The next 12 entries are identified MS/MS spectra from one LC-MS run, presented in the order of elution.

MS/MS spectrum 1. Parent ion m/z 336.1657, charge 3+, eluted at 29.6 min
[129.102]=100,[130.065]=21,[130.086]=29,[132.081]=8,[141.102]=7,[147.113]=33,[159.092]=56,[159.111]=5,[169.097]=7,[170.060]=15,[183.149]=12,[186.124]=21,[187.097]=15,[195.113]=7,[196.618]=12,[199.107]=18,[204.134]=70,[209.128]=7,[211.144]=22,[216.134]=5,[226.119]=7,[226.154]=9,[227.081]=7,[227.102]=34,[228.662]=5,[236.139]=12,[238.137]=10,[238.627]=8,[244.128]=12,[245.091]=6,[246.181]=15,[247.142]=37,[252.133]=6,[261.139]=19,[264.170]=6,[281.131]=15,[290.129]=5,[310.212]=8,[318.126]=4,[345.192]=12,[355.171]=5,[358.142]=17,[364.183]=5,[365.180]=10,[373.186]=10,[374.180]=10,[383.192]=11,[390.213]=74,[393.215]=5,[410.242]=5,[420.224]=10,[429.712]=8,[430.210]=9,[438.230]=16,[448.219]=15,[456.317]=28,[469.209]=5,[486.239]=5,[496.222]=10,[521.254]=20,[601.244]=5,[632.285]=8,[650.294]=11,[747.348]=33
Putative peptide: MKPEMWGK (very strong, 99%)
Order taken from the database: none
Peaks accounted for: y(1)-H2O = 129.102, y(1)-NH3 = 130.086, y(1) = 147.113, W immonium = 159.092, y(2)-H2O = 186.124, y(3)-NH3^2 = 187.097, y(2) = 204.134, internal-PEM = 358.142, y(3)-NH3 = 373.186, y(6)^2 = 374.180, y(3) = 390.213, y(7)-NH3^2 = 429.712, y(7)-NH3^2 M+1 = 430.210, y(7)^2 = 438.230, b(4)-NH3 = 469.209, b(4) = 486.239, y(4) = 521.254, internal-PEMWG = 601.244, y(5)-H2O = 632.285, y(5) = 650.294, y(6) = 747.348

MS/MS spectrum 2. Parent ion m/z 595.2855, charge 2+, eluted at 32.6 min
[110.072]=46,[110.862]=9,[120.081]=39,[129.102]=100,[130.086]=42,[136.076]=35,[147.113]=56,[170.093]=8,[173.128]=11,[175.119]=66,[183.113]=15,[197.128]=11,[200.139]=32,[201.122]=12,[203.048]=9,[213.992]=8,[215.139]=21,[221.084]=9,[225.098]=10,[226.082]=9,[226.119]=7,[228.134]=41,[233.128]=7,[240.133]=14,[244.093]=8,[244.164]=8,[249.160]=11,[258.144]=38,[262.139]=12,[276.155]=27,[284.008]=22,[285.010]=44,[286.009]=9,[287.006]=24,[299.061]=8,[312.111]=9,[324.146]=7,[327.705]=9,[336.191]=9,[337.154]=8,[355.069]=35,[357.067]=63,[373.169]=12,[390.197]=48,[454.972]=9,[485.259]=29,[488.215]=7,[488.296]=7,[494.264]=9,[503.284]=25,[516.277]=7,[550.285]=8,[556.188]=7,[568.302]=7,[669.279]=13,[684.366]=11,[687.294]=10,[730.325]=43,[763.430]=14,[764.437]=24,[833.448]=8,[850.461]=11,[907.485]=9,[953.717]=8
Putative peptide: [+42.0106]-C[+57.0215]HSFIINEK (very strong, 99%)
Order taken from the database: F4-I5
Peaks accounted for: H immonium = 110.072, F immonium = 120.081, y(1)-H2O = 129.102, y(1)-NH3 = 130.086, y(1) = 147.113, b(1) = 203.048, y(2)-H2O = 258.144, y(2) = 276.155, a(2) = 312.111, y(3)-NH3 = 373.169, y(3) = 390.197, y(8)-H2O^2 = 485.259, y(8)^2 = 494.264, y(4) = 503.284, b(4)-H2O = 556.188, b(5)-H2O = 669.279, b(5) = 687.294, y(6) = 763.430, y(7)-NH3 = 833.448, y(7) = 850.461

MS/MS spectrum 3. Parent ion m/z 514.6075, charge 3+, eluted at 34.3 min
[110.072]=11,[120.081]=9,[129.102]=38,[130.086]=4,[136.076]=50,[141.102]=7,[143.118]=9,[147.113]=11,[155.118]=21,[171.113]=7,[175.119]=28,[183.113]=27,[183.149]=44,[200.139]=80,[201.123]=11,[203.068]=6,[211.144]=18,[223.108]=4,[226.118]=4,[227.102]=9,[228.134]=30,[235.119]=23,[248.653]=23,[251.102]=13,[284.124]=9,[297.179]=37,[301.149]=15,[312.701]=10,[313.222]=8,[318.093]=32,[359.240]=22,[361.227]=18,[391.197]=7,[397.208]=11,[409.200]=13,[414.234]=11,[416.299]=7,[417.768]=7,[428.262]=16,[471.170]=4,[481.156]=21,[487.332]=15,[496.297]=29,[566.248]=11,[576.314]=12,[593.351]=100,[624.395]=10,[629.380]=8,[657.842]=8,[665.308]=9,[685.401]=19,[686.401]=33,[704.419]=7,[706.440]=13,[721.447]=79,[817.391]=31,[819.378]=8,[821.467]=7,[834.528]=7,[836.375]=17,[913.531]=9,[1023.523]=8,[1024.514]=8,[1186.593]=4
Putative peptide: KNLYSDDIPHALR (very strong, 99%)
Order taken from the database: K1-L3, S5-D6, A11-L12
Peaks accounted for: H immonium = 110.072, Y immonium = 136.076, y(1) = 175.119, b(2)-NH3 = 226.118, y(4)^2 = 248.653, y(5)^2 = 297.179, internal-SDD = 318.093, y(3) = 359.240, internal-NLY = 391.197, internal-YSDD = 481.156, y(4) = 496.297, y(5) = 593.351, y(6) = 706.440, y(7) = 821.467, b(7) = 836.375, y(9) = 1023.523, y(10) = 1186.593

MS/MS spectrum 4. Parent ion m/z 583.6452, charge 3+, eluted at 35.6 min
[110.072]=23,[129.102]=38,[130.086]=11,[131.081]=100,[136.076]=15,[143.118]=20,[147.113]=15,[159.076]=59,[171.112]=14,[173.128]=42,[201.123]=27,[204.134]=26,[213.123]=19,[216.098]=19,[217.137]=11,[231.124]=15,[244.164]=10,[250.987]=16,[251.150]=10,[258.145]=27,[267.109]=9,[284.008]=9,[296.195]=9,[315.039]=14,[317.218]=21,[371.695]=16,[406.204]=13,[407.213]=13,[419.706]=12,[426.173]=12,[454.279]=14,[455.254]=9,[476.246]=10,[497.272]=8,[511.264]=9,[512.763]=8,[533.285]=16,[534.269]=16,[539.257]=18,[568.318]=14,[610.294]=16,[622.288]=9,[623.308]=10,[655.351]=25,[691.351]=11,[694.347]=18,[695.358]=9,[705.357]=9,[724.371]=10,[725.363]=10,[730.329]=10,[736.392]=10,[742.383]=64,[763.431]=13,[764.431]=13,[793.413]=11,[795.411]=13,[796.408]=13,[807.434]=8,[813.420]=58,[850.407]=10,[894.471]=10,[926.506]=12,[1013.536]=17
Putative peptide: DKHELLSLASSNHLGK (very strong, 99%)
Order taken from the database: D1-L5
Peaks accounted for: H immonium = 110.072, y(1)-H2O = 129.102, y(1)-NH3 = 130.086, y(1) = 147.113, y(2) = 204.134, y(3) = 317.218, y(7)^2 = 371.695, y(8)^2 = 407.213, internal-SSNH = 426.173, y(4) = 454.279, y(5) = 568.318, b(5) = 623.308, y(6) = 655.351, y(7)-H2O = 724.371, y(7)-NH3 = 725.363, b(6) = 736.392, y(7) = 742.383, y(8)-H2O = 795.411, y(8)-H2O M+1 = 796.408, y(8) = 813.420, y(9) = 926.506, y(10) = 1013.536

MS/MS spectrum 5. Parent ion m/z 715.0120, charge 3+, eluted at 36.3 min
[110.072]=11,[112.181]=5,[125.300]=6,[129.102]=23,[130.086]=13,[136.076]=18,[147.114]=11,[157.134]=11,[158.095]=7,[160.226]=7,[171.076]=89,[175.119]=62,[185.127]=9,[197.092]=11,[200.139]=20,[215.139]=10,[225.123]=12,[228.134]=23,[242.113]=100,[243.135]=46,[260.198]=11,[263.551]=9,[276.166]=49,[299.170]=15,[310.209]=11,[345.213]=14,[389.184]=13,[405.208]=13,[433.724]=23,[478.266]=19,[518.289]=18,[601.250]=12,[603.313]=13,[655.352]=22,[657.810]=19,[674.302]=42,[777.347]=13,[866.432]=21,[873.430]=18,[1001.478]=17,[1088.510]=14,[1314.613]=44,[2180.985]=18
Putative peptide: STAINLNNPESQSMHLETR as its M+1 isotope (strong, 90%)
Order taken from the database: S1-N8, P9-E10, S13-M14
Peaks accounted for: H immonium = 110.072, internal-AI-CO = 157.134, y(1)-NH3 = 158.095, b(2)-H2O = 171.076, y(1) = 175.119, internal-AI = 185.127, internal-IN-CO = 200.139, internal-LE-CO = 215.139, internal-LE-H2O = 225.123, internal-IN = 228.134, b(3)-H2O = 242.113, internal-LE = 243.135, y(2) = 276.166, internal-AIN = 299.170, y(3) = 405.208, y(4) = 518.289, y(5) = 655.352, y(11)^2 = 657.810, y(7) = 873.430, y(8) = 1001.478, y(9) = 1088.510, y(11) = 1314.613

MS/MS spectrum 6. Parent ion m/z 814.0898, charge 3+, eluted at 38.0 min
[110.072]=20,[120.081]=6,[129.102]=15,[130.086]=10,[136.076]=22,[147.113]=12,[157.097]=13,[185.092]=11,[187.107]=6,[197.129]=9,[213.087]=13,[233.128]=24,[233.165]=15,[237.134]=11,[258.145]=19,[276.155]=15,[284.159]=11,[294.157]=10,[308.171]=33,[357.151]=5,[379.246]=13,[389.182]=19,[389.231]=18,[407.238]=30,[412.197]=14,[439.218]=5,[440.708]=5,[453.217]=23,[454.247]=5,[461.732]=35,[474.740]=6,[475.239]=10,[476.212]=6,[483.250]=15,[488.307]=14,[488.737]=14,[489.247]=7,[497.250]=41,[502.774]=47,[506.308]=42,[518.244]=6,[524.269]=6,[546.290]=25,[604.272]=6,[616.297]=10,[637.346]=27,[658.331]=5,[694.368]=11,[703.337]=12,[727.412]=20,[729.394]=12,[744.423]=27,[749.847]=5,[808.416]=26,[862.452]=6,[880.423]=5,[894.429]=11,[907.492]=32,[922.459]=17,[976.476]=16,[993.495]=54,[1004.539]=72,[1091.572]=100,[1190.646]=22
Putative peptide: [+42.0106]-SKLGHVVMGNNAVSPYQQVIEK (strong, 90%)
Order taken from the database: S1-K2, L3-A12, V19-I20
Peaks accounted for: H immonium = 110.072, y(1)-H2O = 129.102, y(1)-NH3 = 130.086, Y immonium = 136.076, y(1) = 147.113, internal-SP-CO = 157.097, internal-SP = 185.092, internal-VS = 187.107, internal-HV = 237.134, b(2) = 258.145, y(2) = 276.155, internal-VSP = 284.159, internal-GHV = 294.157, internal-LGH = 308.171, internal-GNNA = 357.151, internal-PYQ = 389.182, internal-LGHV = 407.238, y(7)^2 = 454.247, internal-SPYQ = 476.212, y(4) = 488.307, y(8)^2 = 502.774, b(10)-H2O^2 = 524.269, y(9)^2 = 546.290, internal-PYQQVI = 729.394, y(6) = 744.423, p-NH3^3 = 808.416, y(7) = 907.492, y(8) = 1004.539, y(9) = 1091.572, y(10) = 1190.646

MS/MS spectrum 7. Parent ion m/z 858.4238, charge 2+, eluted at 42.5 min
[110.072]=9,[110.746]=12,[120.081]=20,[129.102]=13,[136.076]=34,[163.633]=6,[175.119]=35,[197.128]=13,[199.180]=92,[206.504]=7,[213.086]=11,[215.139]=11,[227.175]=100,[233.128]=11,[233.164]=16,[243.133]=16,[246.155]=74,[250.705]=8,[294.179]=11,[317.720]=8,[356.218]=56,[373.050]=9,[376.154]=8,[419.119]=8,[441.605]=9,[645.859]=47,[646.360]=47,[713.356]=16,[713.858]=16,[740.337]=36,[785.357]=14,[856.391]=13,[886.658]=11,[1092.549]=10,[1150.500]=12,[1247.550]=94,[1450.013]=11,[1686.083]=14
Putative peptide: LLEIPYMAAHESDAR (very strong, 99%)
Order taken from the database: Y6-M7, A9-D13
Peaks accounted for: H immonium = 110.072, Y immonium = 136.076, y(1) = 175.119, a(2) = 199.180, internal-LE-CO = 215.139, b(2) = 227.175, internal-LE = 243.133, y(2) = 246.155, b(3) = 356.218, y(7) = 785.357, y(8) = 856.391, y(10) = 1150.500, y(11) = 1247.550

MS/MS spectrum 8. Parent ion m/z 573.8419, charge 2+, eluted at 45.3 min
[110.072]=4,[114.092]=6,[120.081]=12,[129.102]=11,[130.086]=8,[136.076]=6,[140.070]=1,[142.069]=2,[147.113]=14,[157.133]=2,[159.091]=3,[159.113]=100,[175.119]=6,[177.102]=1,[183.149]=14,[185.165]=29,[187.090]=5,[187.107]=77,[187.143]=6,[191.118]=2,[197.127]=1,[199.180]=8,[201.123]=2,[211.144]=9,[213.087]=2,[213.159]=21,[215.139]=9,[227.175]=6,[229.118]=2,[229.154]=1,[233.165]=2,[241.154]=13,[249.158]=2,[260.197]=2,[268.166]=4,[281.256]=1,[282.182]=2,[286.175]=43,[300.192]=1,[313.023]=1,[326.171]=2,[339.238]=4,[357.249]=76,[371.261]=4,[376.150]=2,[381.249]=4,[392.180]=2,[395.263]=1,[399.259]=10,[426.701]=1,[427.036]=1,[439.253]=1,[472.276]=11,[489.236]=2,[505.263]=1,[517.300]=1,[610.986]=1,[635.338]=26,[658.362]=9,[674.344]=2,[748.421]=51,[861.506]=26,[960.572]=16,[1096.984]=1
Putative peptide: SVVLIYDPIK (very strong, 99%)
Order taken from the database: S1-V2
Peaks accounted for: y(1)-H2O = 129.102, y(1)-NH3 = 130.086, Y immonium = 136.076, y(1) = 147.113, a(2) = 159.113, internal-PI-CO = 183.149, internal-VL-CO = 185.165, b(2) = 187.107, internal-LI-CO = 199.180, internal-PI = 211.144, internal-DP = 213.087, internal-VL = 213.159, internal-LI = 227.175, y(2) = 260.197, b(3)-H2O = 268.166, b(3) = 286.175, internal-DPI = 326.171, y(3)-H2O = 339.238, y(3) = 357.249, a(4) = 371.261, internal-YDP = 376.150, b(4)-H2O = 381.249, internal-IYD = 392.180, b(4) = 399.259, y(4) = 472.276, internal-IYDP = 489.236, internal-LIYD = 505.263, y(5) = 635.338, y(6) = 748.421, y(7) = 861.506, y(8) = 960.572

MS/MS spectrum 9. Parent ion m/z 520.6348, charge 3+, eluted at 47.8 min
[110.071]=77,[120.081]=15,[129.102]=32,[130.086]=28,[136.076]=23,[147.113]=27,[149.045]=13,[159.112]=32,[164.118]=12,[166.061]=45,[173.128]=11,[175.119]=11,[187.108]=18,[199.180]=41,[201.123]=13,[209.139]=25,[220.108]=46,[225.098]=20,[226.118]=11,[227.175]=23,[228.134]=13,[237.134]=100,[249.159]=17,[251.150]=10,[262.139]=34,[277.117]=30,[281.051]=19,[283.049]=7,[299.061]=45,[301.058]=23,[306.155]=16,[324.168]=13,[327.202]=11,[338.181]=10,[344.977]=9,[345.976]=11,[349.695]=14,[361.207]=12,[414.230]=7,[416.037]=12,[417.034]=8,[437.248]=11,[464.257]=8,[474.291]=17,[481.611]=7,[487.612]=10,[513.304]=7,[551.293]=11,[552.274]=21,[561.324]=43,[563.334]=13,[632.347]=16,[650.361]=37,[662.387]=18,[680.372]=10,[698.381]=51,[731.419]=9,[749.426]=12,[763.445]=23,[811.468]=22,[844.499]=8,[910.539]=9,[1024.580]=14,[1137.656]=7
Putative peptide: VHSVLNVLHSLVDK (very strong, 99%)
Order taken from the database: none
Peaks accounted for: H immonium = 110.071, y(1)-H2O = 129.102, y(1)-NH3 = 130.086, y(1) = 147.113, internal-SV-CO = 159.112, internal-SL-CO = 173.128, internal-SV = 187.108, internal-SL = 201.123, a(2) = 209.139, internal-HS = 225.098, internal-LN = 228.134, b(2) = 237.134, internal-LH = 251.150, y(2) = 262.139, b(3)-H2O = 306.155, b(3) = 324.168, internal-VLN = 327.202, internal-LHS = 338.181, y(6)^2 = 349.695, y(3) = 361.207, internal-HSVL = 437.248, y(4) = 474.291, y(13)^3 = 487.612, y(5) = 561.324, b(6)-H2O = 632.347, b(6) = 650.361, y(12)^2 = 662.387, y(6)-H2O = 680.372, y(6) = 698.381, b(7)-H2O = 731.419, b(7) = 749.426, y(7) = 811.468, b(8)-H2O = 844.499, y(8) = 910.539, y(9) = 1024.580, y(10) = 1137.656

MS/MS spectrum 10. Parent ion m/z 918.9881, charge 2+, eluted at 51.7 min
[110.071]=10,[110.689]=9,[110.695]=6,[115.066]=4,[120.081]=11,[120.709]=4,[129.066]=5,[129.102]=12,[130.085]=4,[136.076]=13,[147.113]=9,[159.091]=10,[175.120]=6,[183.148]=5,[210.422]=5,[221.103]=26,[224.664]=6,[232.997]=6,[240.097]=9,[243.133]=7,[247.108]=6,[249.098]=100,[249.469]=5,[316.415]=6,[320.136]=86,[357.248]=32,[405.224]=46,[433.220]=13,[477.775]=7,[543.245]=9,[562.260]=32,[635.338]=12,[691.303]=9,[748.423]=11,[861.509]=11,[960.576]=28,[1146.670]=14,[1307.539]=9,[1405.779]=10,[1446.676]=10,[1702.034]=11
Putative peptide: [-17.0265]-QHAIEESVVLIYDPIK (very strong, 99%)
Order taken from the database: Q1-H2, S7-V8, Y12-D13, P14-I15
Peaks accounted for: H immonium = 110.071, y(1)-H2O = 129.102, y(1)-NH3 = 130.085, Y immonium = 136.076, y(1) = 147.113, a(2) = 221.103, internal-IE = 243.133, b(2) = 249.098, b(3) = 320.136, y(3) = 357.248, a(4) = 405.224, b(4) = 433.220, b(5) = 562.260, y(5) = 635.338, b(6) = 691.303, y(6) = 748.423, y(7) = 861.509, y(8) = 960.576, y(10) = 1146.670

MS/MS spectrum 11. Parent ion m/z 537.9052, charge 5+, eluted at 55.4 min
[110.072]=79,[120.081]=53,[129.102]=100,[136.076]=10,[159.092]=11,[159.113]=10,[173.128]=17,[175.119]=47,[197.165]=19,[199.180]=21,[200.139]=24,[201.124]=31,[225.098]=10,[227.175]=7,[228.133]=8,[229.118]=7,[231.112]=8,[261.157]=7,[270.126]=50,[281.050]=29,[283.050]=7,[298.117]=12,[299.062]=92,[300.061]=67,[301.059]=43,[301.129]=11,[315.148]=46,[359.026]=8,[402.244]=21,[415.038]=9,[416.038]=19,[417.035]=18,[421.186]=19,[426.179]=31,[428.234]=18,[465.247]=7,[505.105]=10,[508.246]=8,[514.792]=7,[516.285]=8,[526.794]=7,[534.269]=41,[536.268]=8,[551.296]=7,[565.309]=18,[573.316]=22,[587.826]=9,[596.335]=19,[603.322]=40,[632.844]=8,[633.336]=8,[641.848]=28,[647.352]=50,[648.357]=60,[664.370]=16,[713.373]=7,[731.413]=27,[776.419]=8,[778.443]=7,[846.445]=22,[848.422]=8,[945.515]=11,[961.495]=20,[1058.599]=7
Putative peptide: KIWNVHSVLNVLHSLVDKSNINR (very strong, 99%)
Order taken from the database: K1-H6, S7-N10, V11-L12, I21-N22
Peaks accounted for: H immonium = 110.072, W immonium = 159.092, y(1) = 175.119, y(3) = 402.244, y(11)^3 = 428.234, y(4) = 516.285, y(10)^2 = 573.316, b(10)-NH3^2 = 587.826, b(10)^2 = 596.335, y(5) = 603.322, y(11)-H2O^2 = 632.844, y(11)-NH3^2 = 633.336, y(11)^2 = 641.848, y(6) = 731.413, b(6) = 778.443, y(7) = 846.445, y(8) = 945.515, y(9) = 1058.599

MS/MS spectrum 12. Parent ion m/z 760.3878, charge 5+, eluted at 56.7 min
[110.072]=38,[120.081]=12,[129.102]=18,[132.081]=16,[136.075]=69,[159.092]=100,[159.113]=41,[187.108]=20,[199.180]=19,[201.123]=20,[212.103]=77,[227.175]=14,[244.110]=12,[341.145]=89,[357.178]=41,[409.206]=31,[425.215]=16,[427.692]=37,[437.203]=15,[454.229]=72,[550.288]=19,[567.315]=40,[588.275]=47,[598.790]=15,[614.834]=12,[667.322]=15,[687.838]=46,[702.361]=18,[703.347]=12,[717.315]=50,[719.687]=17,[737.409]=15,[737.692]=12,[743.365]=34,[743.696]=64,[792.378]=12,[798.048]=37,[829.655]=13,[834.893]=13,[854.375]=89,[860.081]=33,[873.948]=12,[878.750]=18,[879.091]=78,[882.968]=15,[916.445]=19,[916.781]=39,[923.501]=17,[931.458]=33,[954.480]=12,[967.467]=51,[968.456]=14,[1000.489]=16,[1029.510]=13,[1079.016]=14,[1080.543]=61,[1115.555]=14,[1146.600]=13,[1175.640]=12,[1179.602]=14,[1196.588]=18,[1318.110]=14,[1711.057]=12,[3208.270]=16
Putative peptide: [+42.0106]-KKVSPNELILGWYATGHDITEHSVLIHEYYSR (strong, 90%)
Order taken from the database: K1-I9, G11-Y13, T15-H17, I19-E21, H22-S23, Y30-R32
Peaks accounted for: H immonium = 110.072, Y immonium = 136.075, W immonium = 159.092, internal-PNE = 341.145, internal-NEL = 357.178, y(3) = 425.215, y(6)^2 = 427.692, internal-PNEL = 454.229, internal-PNELI = 567.315, y(4) = 588.275, y(11)^2 = 702.361, y(5) = 717.315, y(18)^3 = 719.687, y(19)^3 = 743.365, y(19)^3 M+1 = 743.696, y(6) = 854.375, y(14)^2 = 873.948, y(22)^3 = 878.750, y(23)^3 = 916.445, y(23)^3 M+1 = 916.781, y(15)^2 = 931.458, y(7) = 967.467, y(18)^2 = 1079.016, y(8) = 1080.543, y(9) = 1179.602

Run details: The sample was prepared from Homo sapiens. Ion dissociation was performed by HCD.